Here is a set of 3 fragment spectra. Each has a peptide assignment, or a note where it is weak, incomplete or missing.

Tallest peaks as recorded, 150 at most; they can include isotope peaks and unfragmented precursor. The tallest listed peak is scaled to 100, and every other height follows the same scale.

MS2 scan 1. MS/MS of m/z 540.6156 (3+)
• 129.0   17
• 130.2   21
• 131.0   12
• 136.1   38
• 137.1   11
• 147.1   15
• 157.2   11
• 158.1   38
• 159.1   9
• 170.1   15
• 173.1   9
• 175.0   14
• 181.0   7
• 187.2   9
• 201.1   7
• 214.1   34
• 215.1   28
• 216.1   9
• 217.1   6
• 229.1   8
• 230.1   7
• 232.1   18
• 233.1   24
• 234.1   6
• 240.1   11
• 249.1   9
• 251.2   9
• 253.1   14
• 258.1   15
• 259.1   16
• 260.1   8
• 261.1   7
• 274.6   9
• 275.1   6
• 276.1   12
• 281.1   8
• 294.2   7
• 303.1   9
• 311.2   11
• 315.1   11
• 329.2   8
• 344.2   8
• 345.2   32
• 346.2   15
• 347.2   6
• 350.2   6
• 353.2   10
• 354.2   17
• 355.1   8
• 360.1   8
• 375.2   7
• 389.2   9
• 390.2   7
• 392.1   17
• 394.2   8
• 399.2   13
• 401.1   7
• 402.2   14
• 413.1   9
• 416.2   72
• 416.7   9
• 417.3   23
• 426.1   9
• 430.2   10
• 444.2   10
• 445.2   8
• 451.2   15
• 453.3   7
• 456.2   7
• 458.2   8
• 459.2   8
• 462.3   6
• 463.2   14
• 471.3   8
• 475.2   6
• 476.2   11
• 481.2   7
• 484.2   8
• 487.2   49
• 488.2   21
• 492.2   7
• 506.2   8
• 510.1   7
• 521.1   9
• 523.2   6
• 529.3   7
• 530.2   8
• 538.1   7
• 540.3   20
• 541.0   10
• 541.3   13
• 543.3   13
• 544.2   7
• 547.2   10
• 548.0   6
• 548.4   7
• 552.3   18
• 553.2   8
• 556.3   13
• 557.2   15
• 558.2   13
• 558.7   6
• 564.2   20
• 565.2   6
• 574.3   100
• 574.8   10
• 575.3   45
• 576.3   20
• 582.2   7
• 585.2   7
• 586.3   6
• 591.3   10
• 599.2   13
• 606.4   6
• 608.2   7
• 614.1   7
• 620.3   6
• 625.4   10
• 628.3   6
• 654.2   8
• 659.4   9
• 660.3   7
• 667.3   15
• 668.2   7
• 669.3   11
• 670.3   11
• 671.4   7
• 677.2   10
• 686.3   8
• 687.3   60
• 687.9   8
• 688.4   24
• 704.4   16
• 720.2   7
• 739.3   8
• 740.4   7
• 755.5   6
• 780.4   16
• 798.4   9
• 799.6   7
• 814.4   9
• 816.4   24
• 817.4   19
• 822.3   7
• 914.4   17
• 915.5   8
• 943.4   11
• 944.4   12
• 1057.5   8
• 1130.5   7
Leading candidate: TPDHLLYLDYIEK
ID confidence: 0.90
Close rivals: none
Matched intensity: 10%
Bond coverage: 9 of 12
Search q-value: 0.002
Annotated peaks:
136.1: immonium Y
147.1: y1
276.1: y2
389.2: y3
451.2: b4
552.3: y4
553.2: y4 13C
564.2: b5
565.2: b5 13C
667.3: y5
668.2: y5 13C
677.2: b6
780.4: y6
943.4: y7

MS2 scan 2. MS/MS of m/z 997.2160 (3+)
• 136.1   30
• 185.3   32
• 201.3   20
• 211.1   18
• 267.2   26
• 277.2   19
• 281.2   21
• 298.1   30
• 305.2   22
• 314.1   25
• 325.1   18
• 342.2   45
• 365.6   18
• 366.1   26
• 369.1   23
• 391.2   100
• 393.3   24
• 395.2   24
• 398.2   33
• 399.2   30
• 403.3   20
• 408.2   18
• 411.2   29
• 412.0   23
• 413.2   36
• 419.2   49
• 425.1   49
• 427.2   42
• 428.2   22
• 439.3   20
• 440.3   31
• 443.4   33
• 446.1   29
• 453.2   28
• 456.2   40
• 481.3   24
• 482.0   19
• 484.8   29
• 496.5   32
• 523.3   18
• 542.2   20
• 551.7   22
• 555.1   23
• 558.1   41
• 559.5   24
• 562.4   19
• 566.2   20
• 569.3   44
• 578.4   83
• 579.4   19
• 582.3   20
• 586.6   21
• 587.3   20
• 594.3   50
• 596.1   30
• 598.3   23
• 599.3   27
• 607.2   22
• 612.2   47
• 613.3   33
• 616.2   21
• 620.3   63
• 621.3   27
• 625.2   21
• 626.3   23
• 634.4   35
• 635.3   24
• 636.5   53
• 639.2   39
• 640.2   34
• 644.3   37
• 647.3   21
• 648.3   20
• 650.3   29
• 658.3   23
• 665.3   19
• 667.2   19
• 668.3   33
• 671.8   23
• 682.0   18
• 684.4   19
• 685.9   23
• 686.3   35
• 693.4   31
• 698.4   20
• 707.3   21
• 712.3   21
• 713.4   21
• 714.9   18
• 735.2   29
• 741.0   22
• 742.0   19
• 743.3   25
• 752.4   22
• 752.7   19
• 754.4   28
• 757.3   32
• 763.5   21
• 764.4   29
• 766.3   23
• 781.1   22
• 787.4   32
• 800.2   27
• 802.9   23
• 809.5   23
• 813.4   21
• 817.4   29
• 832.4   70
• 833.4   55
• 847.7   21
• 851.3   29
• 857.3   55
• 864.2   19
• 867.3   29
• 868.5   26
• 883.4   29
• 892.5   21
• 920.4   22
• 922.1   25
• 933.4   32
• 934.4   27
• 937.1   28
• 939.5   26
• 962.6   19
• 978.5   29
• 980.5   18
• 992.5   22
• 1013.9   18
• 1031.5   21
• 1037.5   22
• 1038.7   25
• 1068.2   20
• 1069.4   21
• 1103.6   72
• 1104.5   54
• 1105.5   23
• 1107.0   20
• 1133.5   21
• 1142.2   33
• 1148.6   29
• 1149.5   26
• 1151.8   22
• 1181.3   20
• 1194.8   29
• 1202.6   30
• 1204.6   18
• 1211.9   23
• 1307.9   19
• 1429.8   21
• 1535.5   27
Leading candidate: unknown

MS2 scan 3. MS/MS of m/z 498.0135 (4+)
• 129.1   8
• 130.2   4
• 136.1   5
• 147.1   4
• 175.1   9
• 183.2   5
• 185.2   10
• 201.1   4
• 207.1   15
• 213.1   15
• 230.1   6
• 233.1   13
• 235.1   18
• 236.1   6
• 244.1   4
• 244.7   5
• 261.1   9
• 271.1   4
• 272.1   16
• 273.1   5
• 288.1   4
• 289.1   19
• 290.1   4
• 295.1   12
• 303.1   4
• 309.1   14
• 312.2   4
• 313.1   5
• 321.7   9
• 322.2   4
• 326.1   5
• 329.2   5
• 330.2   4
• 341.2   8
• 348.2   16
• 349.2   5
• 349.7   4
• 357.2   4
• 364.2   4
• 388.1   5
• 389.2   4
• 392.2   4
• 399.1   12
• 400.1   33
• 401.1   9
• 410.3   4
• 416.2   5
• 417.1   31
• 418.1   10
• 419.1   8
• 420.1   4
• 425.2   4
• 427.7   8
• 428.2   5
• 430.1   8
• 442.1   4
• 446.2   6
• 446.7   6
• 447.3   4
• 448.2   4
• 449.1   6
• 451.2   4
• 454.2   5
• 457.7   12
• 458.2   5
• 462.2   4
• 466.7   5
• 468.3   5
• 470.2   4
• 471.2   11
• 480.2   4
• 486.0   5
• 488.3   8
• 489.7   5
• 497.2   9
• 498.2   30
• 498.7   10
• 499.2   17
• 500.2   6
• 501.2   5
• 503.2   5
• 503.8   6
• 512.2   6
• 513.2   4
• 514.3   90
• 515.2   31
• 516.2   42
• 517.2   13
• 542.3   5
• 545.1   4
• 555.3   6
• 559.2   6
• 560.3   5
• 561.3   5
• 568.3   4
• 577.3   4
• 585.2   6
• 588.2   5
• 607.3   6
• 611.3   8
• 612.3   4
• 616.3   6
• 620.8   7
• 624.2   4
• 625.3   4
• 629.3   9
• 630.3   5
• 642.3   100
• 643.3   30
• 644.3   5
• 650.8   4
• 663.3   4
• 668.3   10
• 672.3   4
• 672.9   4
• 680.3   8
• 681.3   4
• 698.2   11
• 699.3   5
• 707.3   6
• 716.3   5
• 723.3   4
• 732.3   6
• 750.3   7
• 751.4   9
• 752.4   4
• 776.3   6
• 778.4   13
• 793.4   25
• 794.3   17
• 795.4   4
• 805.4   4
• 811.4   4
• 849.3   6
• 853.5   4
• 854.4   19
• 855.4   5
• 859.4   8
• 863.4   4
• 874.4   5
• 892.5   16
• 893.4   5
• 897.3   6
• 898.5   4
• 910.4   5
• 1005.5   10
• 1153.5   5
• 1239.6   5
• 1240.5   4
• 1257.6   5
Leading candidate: no confident match

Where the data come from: The sample was prepared from Trichodesmium erythraeum IMS101. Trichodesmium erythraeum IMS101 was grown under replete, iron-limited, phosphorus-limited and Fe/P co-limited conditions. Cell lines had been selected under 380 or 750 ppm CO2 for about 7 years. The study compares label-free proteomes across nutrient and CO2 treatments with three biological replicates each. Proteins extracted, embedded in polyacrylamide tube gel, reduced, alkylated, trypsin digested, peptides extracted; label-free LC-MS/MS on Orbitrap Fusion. The sample: strain: IMS101. Digestion protease: trypsin. Acquired on Orbitrap Fusion. The fragment scans are low resolution (about ±0.5 m/z).